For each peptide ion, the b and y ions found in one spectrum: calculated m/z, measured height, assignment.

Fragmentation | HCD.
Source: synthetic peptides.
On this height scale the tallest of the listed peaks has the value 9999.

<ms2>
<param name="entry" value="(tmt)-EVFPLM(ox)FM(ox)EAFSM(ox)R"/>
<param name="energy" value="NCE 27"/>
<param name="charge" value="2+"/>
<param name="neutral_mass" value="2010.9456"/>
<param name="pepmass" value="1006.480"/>
<mass_to_charge>175.119 322.154 359.213 409.186 458.281 556.255 605.350 627.292 702.402 704.309 756.334 777.843 815.486 903.370 962.522 1050.438 1385.668 1407.611 1554.679</mass_to_charge>
<h>1000 200 3999 400 6201 200 9999 1100 200 800 300 300 800 100 800 300 300 1300 300</h>
<assignment>"y1" "y2" "b1" "y3" "b2" "y4" "b3" "y5" "b4" "y11²⁺" "y6" "y12²⁺" "b5" "y7" "b6" "y8" "b9" "y11" "y12"</assignment>
</ms2>

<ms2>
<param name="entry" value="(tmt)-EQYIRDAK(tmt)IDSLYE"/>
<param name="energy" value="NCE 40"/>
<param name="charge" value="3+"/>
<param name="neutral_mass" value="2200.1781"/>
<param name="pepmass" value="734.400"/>
<mass_to_charge>148.060 311.124 359.213 460.264 487.271 517.777 553.296 584.327 650.335 731.925 763.419 845.980 857.964 889.496 921.994 946.038 1034.547 1105.584</mass_to_charge>
<h>5000 9999 9089 3182 9999 7730 909 1364 8634 2272 2727 5000 455 2272 909 455 909 909</h>
<assignment>"y1" "y2" "b1" "b5²⁺" "b2" "b6²⁺" "b7²⁺" "y8²⁺" "b3" "b8²⁺" "b4" "b10²⁺" "y12²⁺" "b11²⁺" "y13²⁺" "b12²⁺" "b6" "b7"</assignment>
</ms2>

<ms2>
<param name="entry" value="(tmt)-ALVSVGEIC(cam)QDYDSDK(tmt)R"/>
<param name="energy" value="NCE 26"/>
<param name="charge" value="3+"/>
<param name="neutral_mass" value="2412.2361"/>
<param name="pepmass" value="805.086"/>
<mass_to_charge>175.119 266.692 301.207 367.722 414.291 425.235 506.767 513.360 532.377 600.392 628.309 699.460 708.325 734.436 756.482 764.867 857.899 885.524 907.433 950.949 998.608 1000.483 1012.526 1057.025 1120.069 1127.553 1401.724 1415.642 1679.815 1881.874</mass_to_charge>
<h>617 9999 987 3950 987 123 3950 1111 494 494 247 617 370 247 370 987 741 1111 370 1235 617 987 247 741 741 247 864 123 370 741</h>
<assignment>"y1" "y2²⁺" "b1" "y4²⁺" "b2" "y5²⁺" "y6²⁺" "b3" "y2" "b4" "y8²⁺" "b5" "y9²⁺" "y4" "b6" "y10²⁺" "y12²⁺" "b7" "y13²⁺" "y14²⁺" "b8" "y15²⁺" "y6" "y16²⁺" "b16²⁺" "y7" "b11" "y9" "b13" "b15"</assignment>
</ms2>

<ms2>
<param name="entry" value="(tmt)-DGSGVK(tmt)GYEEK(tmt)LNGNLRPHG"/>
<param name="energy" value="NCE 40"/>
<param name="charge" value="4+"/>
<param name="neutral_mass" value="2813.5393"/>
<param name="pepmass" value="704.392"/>
<mass_to_charge>213.098 310.151 345.197 402.219 466.252 489.251 501.803 530.314 546.272 579.336 613.347 645.341 667.896 676.367 693.379 732.418 740.888 746.077 750.401 783.772 796.939 864.443 977.528</mass_to_charge>
<h>5800 6498 9999 1200 800 1600 1700 1400 2700 800 1500 1800 700 2400 500 700 1200 1100 1600 800 600 1600 1700</h>
<assignment>"y2" "y3" "b1" "b2" "y4" "b3" "b6²⁺" "b7²⁺" "b4" "y5" "b11³⁺" "b5" "y10²⁺" "b9²⁺" "y6" "y11²⁺" "b10²⁺" "b15³⁺" "y7" "b16³⁺" "y12²⁺" "y8" "y9"</assignment>
</ms2>

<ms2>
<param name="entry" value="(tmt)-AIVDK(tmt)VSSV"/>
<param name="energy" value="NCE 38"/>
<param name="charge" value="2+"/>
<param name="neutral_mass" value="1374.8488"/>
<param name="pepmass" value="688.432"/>
<mass_to_charge>205.118 292.150 301.207 414.291 493.326 513.360 542.860 586.376 628.387 629.892 748.477 863.504 962.572 1075.656</mass_to_charge>
<h>300 100 9999 6401 4899 2600 5497 4099 6801 2500 4099 1600 1899 1500</h>
<assignment>"y2" "y3" "b1" "b2" "b5²⁺" "b3" "b6²⁺" "b7²⁺" "b4" "b8²⁺" "y5" "y6" "y7" "y8"</assignment>
</ms2>

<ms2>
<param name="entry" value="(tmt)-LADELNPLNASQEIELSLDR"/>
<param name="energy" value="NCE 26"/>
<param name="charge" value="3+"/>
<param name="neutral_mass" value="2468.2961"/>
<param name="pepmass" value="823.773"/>
<mass_to_charge>175.119 290.146 403.230 490.262 603.346 658.361 732.389 771.445 792.915 845.473 885.488 974.515 1095.625 1102.574 1189.606 1209.668 1260.643 1280.705 1367.737 1374.686</mass_to_charge>
<h>833 417 833 2500 1250 1666 1666 2084 2084 1666 9999 2084 1250 1250 2084 417 1250 833 417 2917</h>
<assignment>"y1" "y2" "y3" "y4" "y5" "b4" "y6" "b5" "y14²⁺" "y7" "b6" "y8" "b8" "y9" "y10" "b9" "y11" "b10" "b11" "y12"</assignment>
</ms2>

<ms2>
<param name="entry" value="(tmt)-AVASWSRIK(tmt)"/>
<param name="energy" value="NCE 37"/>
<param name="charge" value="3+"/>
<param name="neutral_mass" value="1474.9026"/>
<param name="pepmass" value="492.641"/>
<mass_to_charge>301.207 323.234 366.750 376.276 400.276 459.790 471.313 489.360 494.282 538.824 550.824 558.345 588.359 744.424 831.456 1005.604 1076.641</mass_to_charge>
<h>2600 500 500 9999 2500 400 3501 6000 3701 1600 500 6699 2500 1000 700 300 400</h>
<assignment>"b1" "y3²⁺" "y4²⁺" "y1" "b2" "y5²⁺" "b3" "y2" "b7²⁺" "y7²⁺" "b8²⁺" "b4" "y8²⁺" "b5" "b6" "y6" "y7"</assignment>
</ms2>

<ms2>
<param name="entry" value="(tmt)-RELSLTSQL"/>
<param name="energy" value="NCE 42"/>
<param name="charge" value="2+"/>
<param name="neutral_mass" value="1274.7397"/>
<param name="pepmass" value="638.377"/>
<mass_to_charge>132.102 260.160 347.193 358.219 386.271 414.761 465.285 508.801 515.314 572.830 628.398 715.430 828.514 929.562 1016.594 1144.652</mass_to_charge>
<h>4658 1781 685 9999 4794 5888 8217 6025 2329 3152 1506 5751 3698 2192 2192 274</h>
<assignment>"y1" "y2" "y3" "b4²⁺" "b1" "b5²⁺" "b6²⁺" "b7²⁺" "b2" "b8²⁺" "b3" "b4" "b5" "b6" "b7" "b8"</assignment>
</ms2>

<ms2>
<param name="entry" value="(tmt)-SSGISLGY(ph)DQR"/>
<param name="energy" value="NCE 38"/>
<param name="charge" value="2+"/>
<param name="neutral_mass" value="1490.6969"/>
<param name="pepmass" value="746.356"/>
<mass_to_charge>175.119 303.178 317.202 404.234 418.204 461.256 574.340 661.372 718.256 774.456 831.340 831.477 918.372 1031.456 1074.507 1088.477 1175.509 1189.534 1317.593</mass_to_charge>
<h>1700 9999 1100 600 100 1200 1800 1600 400 800 300 700 700 100 400 300 300 1600 400</h>
<assignment>"y1" "y2" "b1" "b2" "y3" "b3" "b4" "b5" "y5" "b6" "y6" "b7" "y7" "y8" "b8" "y9" "y10" "b9" "b10"</assignment>
</ms2>

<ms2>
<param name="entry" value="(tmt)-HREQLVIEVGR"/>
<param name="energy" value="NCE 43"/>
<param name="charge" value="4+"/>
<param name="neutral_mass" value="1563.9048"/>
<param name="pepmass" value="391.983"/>
<mass_to_charge>175.119 184.118 232.140 260.815 262.169 326.690 331.209 367.229 390.719 447.261 460.251 496.796 573.336 652.373 780.431 893.515 992.584</mass_to_charge>
<h>3667 333 4333 167 1000 4333 5497 666 9999 3833 3667 1333 1333 333 833 500 167</h>
<assignment>"y1" "b1²⁺" "y2" "b4³⁺" "b2²⁺" "b3²⁺" "y3" "b1" "b4²⁺" "b5²⁺" "y4" "b6²⁺" "y5" "b3" "b4" "b5" "b6"</assignment>
</ms2>

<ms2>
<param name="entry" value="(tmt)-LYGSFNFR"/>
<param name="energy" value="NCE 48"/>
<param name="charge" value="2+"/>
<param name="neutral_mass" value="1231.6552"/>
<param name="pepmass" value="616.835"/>
<mass_to_charge>175.119 322.187 343.254 436.230 506.318 563.339 583.299 650.371 670.331 727.352 797.440 890.416 911.482</mass_to_charge>
<h>9999 2199 7797 700 2500 5297 600 4899 500 900 800 1200 500</h>
<assignment>"y1" "y2" "b1" "y3" "b2" "b3" "y4" "b4" "y5" "y6" "b5" "y7" "b6"</assignment>
</ms2>

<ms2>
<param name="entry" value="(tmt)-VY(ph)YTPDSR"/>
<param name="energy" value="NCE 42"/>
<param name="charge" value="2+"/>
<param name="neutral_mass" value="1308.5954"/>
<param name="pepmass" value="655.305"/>
<mass_to_charge>175.119 262.151 329.239 377.178 474.231 572.268 575.278 735.332 738.342 836.379 981.371 1048.459</mass_to_charge>
<h>1400 9999 1500 100 600 1000 100 600 100 400 100 500</h>
<assignment>"y1" "y2" "b1" "y3" "y4" "b2" "y5" "b3" "y6" "b4" "y7" "b6"</assignment>
</ms2>

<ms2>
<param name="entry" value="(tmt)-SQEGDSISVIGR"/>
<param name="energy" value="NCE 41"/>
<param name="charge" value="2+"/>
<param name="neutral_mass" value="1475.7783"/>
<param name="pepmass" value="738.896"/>
<mass_to_charge>175.119 232.140 317.202 345.224 444.293 445.261 531.325 574.303 631.325 644.409 731.441 746.352 833.384 846.468 903.489 946.468 1032.532 1033.500 1132.568 1160.591</mass_to_charge>
<h>7299 2400 3999 1800 1400 2900 1800 2800 1200 1100 9999 9301 7499 500 2900 2199 1300 3999 700 800</h>
<assignment>"y1" "y2" "b1" "y3" "y4" "b2" "y5" "b3" "b4" "y6" "y7" "b5" "b6" "y8" "y9" "b7" "y10" "b8" "b9" "y11"</assignment>
</ms2>

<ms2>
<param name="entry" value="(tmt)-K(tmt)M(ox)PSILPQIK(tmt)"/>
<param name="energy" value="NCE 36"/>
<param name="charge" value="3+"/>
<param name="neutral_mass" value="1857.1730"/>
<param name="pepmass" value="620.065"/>
<mass_to_charge>294.218 357.739 367.735 376.276 414.281 459.778 470.823 489.360 516.320 572.862 587.428 617.418 685.418 714.471 734.464 741.960 827.555 918.548 940.639 1027.671 1031.632 1124.724 1144.716 1482.912</mass_to_charge>
<h>400 2600 400 2500 500 1600 1400 2400 2500 2600 600 1400 400 9999 200 100 1400 100 500 100 400 500 500 100</h>
<assignment>"b1²⁺" "y4²⁺" "b2²⁺" "y1" "y5²⁺" "b4²⁺" "y6²⁺" "y2" "b5²⁺" "b6²⁺" "b1" "y3" "b8²⁺" "y4" "b2" "b9²⁺" "y5" "b4" "y6" "y7" "b5" "y8" "b6" "b9"</assignment>
</ms2>